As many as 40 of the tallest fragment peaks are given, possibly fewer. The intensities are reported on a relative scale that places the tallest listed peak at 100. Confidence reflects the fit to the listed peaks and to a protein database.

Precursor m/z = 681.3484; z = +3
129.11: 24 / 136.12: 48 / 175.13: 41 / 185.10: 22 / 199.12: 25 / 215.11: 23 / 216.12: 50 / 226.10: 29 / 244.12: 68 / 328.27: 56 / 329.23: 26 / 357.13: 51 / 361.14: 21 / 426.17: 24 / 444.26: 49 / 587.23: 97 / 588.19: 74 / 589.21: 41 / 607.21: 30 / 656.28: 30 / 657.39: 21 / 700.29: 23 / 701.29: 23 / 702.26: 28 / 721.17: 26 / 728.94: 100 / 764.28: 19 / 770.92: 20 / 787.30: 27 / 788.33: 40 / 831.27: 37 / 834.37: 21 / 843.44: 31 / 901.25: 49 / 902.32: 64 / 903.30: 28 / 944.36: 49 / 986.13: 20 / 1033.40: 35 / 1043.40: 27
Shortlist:
1. NELASAPTSQVIELYNHR - 0.99
Modified residues: none
Molecular formula: C88H140N26O30
Explained intensity: 41%
Cleavages seen: 10 of 17
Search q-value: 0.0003
Measured neutral mass: 2041.023 Da
Peaks accounted for: Imm-Y at 136.12 | y1 at 175.13 | a2 at 216.12 | b2-H2O at 226.10 | b2 at 244.12 | b3 at 357.13 | y3 at 426.17 | y5 at 702.26 | y12++ at 728.94 | y13++ at 764.28 | y6 at 831.27 | y15-H2O++ at 834.37 | y15++ at 843.44 | y7 at 944.36 | y8 at 1043.40

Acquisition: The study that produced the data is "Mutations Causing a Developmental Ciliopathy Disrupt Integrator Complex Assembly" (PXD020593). The study covers Drosophila melanogaster and Homo sapiens. Digestion enzyme: trypsin. Tandem mass spectra were obtained on Orbitrap Fusion. MS2 resolution: low (0.5 m/z tolerance).